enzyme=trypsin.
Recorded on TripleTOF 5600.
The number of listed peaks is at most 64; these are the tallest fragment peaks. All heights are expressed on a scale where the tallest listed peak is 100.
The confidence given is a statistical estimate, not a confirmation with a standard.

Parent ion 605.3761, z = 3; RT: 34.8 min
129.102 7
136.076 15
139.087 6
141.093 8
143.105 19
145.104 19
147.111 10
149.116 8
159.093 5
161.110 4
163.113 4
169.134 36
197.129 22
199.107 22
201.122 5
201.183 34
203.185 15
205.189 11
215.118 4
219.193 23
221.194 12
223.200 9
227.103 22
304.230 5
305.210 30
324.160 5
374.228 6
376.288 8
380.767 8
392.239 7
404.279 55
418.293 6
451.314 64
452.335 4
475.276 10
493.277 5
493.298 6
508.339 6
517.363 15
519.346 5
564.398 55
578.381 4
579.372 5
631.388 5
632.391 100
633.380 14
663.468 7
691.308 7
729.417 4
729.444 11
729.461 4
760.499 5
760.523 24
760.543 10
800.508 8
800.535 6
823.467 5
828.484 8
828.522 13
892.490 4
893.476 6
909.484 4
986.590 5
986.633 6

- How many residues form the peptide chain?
  The peptide has 11 residues.

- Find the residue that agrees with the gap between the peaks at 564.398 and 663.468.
  The observed gap, 99.070, agrees with the residue mass of valine (V), 99.068.

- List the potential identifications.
  1) (itraq8)-VLDPVPEPVIK(itraq8)	firm, 99%

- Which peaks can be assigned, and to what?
  internal-PV-CO at 169.13; internal-PV at 197.13; internal-PE-CO at 199.11; internal-PE at 227.10; cleaved tag at 305.21; a1 at 376.29; y4++ at 380.77; b1 at 404.28; y1 at 451.31; b2 at 517.36; y2 at 564.40; b3 at 632.39; y3 at 663.47; b4 at 729.44; y4 at 760.52; b5 at 828.52; y6 at 986.63

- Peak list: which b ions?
  b1, b2, b3, b4 and b5.